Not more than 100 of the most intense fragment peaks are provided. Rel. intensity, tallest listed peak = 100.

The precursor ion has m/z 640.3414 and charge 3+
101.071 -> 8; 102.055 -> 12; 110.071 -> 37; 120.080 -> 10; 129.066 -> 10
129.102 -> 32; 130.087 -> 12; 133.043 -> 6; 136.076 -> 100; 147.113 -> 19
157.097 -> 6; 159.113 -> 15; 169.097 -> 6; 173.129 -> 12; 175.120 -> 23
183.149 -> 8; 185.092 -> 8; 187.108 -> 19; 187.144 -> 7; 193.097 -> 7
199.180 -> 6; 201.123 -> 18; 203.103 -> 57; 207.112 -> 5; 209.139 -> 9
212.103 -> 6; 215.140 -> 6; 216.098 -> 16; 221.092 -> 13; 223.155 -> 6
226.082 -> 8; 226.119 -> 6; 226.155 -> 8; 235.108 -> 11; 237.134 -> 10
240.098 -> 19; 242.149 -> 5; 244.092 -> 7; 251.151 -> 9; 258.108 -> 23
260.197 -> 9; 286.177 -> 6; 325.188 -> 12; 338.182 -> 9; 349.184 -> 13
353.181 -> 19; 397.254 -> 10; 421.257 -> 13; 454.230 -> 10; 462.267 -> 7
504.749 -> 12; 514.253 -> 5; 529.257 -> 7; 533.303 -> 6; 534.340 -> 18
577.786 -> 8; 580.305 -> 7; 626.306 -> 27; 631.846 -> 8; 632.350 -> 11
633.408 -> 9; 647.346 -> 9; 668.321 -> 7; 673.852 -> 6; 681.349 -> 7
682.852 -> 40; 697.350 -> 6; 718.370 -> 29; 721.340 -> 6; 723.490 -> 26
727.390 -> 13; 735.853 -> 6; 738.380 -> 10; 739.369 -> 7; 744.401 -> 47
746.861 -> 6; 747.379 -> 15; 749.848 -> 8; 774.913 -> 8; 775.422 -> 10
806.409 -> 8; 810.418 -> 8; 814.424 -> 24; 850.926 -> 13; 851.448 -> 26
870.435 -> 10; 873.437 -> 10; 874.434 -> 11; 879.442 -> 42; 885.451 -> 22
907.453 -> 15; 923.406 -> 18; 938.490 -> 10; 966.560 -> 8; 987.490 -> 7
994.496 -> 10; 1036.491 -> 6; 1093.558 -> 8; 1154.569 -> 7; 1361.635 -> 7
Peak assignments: 175.120 = y1 +R, 529.257 = y4 +PPC[Carbamidomethyl], 626.306 = y5 +P, 851.448 = y7 +PK, 938.490 = y8 +S, 1154.569 = y10 +TD, 577.786 = y10^2, 682.852 = y12^2 +PI, 718.370 = y13^2 +A, 774.913 = y14^2 +I, 258.108 = b2 +EQ, 647.346 = b12^2, 744.401 = b14^2 +PP, 1036.491 = y9-NH3, 673.852 = y12-H2O^2, 240.098 = b2-H2O, 353.181 = b3-H2O, 102.055 = a1, 514.253 = int PITDS, 101.071 = immonium Q, 133.043 = immonium C(cam)
Shortlist:
- EQIIAPITDSPKPPPC[Carbamidomethyl]R - confident, 99%
Formula: C84H139N23O26S | Bond coverage: 11 of 16 | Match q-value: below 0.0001 | From protein: 6-phosphogluconolactonase (DPMN_149339, A0A9D4FBM3) | Location: 160-176 | Observed mass: 1918.002 Da | Stretches of unproven order: E1-Q2, P6-I7, T8-D9, P11-K12, P15-C16

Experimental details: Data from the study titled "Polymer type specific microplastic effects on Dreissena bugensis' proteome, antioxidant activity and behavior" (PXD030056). The material is from Dreissena rostriformis bugensis. Sample details: material: digestive gland. Digested with trypsin. Mass spectrometer used: Q Exactive HF-X.